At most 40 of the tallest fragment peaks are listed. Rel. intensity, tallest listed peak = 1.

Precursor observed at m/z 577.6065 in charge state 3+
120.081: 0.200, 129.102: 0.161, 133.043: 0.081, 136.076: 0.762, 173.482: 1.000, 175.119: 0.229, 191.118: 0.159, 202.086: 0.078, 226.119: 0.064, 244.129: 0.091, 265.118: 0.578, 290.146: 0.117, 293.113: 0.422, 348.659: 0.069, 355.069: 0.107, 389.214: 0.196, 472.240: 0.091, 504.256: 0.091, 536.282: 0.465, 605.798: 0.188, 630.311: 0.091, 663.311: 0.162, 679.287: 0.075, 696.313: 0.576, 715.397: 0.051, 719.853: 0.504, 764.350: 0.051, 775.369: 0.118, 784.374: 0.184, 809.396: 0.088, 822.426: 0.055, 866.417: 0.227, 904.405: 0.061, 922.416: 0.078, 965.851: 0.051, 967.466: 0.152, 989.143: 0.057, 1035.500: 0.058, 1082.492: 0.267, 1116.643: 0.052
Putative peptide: YELDKDTGLC[Carbamidomethyl]FVDR - 99%
Modifications: carbamidomethylation on C10
Molecular formula: C75H115N19O26S
Monoisotopic mass: 1729.7981 Da
Precursor mass error: -0.3 ppm
Matched intensity: 75%
Backbone bonds with an ion: 13 of 13
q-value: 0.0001
Assignments:
120.081: 0.200 imm F, 129.102: 0.161 ?, 133.043: 0.081 imm C(cam), 136.076: 0.762 imm Y, 173.482: 1.000 ?, 175.119: 0.229 y1, 191.118: 0.159 ?, 202.086: 0.078 ?, 226.119: 0.064 ?, 244.129: 0.091 DK internal, 265.118: 0.578 a2, 290.146: 0.117 y2, 293.113: 0.422 b2, 348.659: 0.069 y5++, 355.069: 0.107 ?, 389.214: 0.196 y3, 472.240: 0.091 LDKD internal, 504.256: 0.091 ?, 536.282: 0.465 y4, 605.798: 0.188 y10++, 630.311: 0.091 ?, 663.311: 0.162 y11++, 679.287: 0.075 y5-NH3, 696.313: 0.576 y5, 715.397: 0.051 ?, 719.853: 0.504 y12++, 764.350: 0.051 b6, 775.369: 0.118 y13-H2O++, 784.374: 0.184 y13++, 809.396: 0.088 y6, 822.426: 0.055 ?, 866.417: 0.227 y7, 904.405: 0.061 b8-H2O, 922.416: 0.078 b8, 965.851: 0.051 ?, 967.466: 0.152 y8, 989.143: 0.057 ?, 1035.500: 0.058 b9, 1082.492: 0.267 y9, 1116.643: 0.052 ?

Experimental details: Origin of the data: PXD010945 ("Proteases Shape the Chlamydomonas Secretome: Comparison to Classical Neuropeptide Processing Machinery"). The origin of the sample is Chlamydomonas reinhardtii. Recorded for this sample: material: soluble secretome of mating gametes; extract: SDS-PAGE gel slice, tryptic digest. Proteolysis: trypsin. Fragmentation: HCD; instrument: Orbitrap Fusion.